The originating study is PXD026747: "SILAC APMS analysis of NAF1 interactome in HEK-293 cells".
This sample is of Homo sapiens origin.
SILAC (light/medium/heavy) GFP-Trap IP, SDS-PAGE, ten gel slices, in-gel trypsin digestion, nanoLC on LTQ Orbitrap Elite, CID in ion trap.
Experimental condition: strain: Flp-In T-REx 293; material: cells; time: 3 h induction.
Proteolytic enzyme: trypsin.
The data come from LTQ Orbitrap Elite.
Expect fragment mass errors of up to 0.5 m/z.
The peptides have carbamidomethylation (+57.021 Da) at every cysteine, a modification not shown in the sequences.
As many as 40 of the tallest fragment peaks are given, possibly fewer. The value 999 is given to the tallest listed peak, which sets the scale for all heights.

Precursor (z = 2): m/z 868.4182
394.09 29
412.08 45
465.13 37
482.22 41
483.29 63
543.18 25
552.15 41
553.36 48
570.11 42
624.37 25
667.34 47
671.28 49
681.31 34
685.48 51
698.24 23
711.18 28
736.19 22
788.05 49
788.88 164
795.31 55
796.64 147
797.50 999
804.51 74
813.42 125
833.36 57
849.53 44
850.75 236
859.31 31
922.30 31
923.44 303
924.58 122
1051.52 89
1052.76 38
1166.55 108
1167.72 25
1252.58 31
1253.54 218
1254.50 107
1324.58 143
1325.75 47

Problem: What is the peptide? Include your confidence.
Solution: AAPTAASDQPDSAATTEK(+4)
ID confidence: very high

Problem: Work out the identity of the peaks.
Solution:
  482.22 y4
  553.36 y5
  624.37 y6
  923.44 y9
  1051.52 y10
  1166.55 y11
  1253.54 y12
  1324.58 y13
  698.24 y14++
  797.50 y16++
  412.08 b5
  483.29 b6
  813.42 b9
  394.09 b5-H2O
  552.15 b7-H2O
  667.34 b8-H2O
  795.31 b9-H2O
  859.31 p-H2O++
  924.58 y9 iso1
  1167.72 y11 iso1
  1325.75 y13 iso1

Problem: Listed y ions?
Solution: y4, y5, y6, y9, y10, y11, y12, y13, y14 and y16.

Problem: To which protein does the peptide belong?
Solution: Partner of Y14 and mago (PYM1, Q9BRP8), residues 133 to 150.

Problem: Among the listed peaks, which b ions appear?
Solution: b5, b6 and b9.

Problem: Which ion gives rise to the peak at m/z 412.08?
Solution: mz=412.08; ion=b5; description=the first 5 residues (AAPTA), charge 1+